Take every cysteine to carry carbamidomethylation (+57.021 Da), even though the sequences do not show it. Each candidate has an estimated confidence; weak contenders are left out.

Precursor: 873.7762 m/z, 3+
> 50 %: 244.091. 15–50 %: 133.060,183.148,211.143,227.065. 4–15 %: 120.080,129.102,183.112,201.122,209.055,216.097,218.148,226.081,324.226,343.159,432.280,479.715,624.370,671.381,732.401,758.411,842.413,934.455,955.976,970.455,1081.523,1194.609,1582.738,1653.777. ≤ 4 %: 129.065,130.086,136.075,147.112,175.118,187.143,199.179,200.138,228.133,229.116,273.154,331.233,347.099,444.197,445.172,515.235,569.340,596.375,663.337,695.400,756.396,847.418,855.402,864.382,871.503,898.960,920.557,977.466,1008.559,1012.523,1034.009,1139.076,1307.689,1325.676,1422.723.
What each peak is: 147.112 y1 +K | 218.148 y2 +A | 331.233 y3 +I | 432.280 y4 +T | 569.340 y5 +H | 732.401 y6 +Y | 847.418 y7 +D | 934.455 y8 +S | 1081.523 y9 +F | 1194.609 y10 +L | 1307.689 y11 +L | 1422.723 y12 +D | 1582.738 y13 +C | 1653.777 y14 +A | 977.466 y18^2+ | 1034.009 y19^2+ +L | 1139.076 y21^2+ +PL | 244.091 b2 +DQ | 343.159 b3 +V | 129.102 y1-18 | 130.086 y1-17 | 200.138 y2-18 | 201.122 y2-17 | 226.081 b2-18 | 227.065 b2-17 | 216.097 a2 | 183.148 internal PL-28 | 211.143 internal PL | 228.133 internal QV | 229.116 internal DL | 324.226 internal PLL | 347.099 internal ACD | 120.080 immonium F | 136.075 immonium Y
Interpretation: DQVPLLGSGVACDLLFSDYHTIAK, very strong, 99%
PTMs: only the fixed ones | Formula: C117H183N29O37S | Theoretical neutral mass: 2618.3050 Da | Precursor error: +0.7 ppm | Share of listed intensity explained: 69% | Cleavages seen: 18 of 23 | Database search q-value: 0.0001 | From protein: 2-hydroxyacyl-CoA lyase 2 (TRIADDRAFT_51690, B3RKI2) | Observed mass: 2618.307 Da

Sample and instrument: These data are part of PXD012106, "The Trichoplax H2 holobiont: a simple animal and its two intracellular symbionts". Sample: Trichoplax sp. H2. Sample details: material: whole animals. Proteins were cut into peptides with trypsin. Measured on Q Exactive (HCD).